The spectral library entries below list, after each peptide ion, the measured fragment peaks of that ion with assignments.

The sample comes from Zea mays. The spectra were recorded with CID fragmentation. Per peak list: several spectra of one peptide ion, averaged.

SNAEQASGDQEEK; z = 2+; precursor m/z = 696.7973
273.1154,2207 <b3>
487.2042,1313 <y9-H2O++>
586.1953,942
596.2477,1902 <y11++>
601.2467,2108 <b6>
603.2506,753
645.7713,3435
648.2690,1837 <y5>
671.2495,974 <b7-NH3>
679.7605,1766
688.2747,2605 <b7>
705.2991,2822 <y6>
792.3235,10000 <y7>
863.3588,8145 <y8>
974.3881,2319 <y9-NH3>
991.4145,7124 <y9>
1120.4478,2280 <y10>
1121.4686,2688 <y10 isotope>
1191.4962,953 <y11>
Certainty: almost certain

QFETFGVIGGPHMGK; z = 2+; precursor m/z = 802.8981
276.1327,3040 <b2>
315.1985,967
328.1803,1122
342.1357,967
359.1658,920
360.1491,2563
361.1569,1169
377.2038,967
387.1571,2416 <b3-H2O>
445.1689,1294
461.2042,1021
470.1977,1699
472.1831,1005
472.2277,896 <y4>
478.2360,974
489.1973,3975 <b4-NH3>
545.2351,951
550.2826,1224 <y11++>
569.2810,2634 <y5>
608.2589,1512
617.2609,1169
618.2516,1301
619.3348,1029
620.2460,1005
626.2902,1224 <y6>
627.2962,1605 <b12-NH3++>
631.2982,1301
636.2832,1224
637.2643,990
656.8114,1005 <y13-NH3++>
665.2945,1083
665.8289,2744
675.2709,1575
676.4159,974
683.3169,7700 <y7>
685.3367,904
693.2862,2393 <b6-NH3>
701.8231,1036
710.3111,1013 <b6>
738.1244,1154
763.3815,1107
775.3938,1029
784.8722,1122
786.3713,982
792.3446,935 <b7-NH3>
793.3514,1450
793.8908,4600 <p-H2O++>
794.3830,7109 <p-NH3++>
796.3998,6616 <y8>
797.4149,3071 <y8 isotope>
809.3598,1746 <b7>
895.4519,1130
895.4870,1660 <y9>
896.4726,1161
952.4923,10000 <y10>
969.4770,1099
1057.4667,1177
1058.4556,990
1081.5492,935
1099.5663,2323 <y11>
1101.5498,1052
1200.6113,1301 <y12>
1329.6573,1520 <y13>
1330.6606,2222 <y13 isotope>
Certainty: almost certain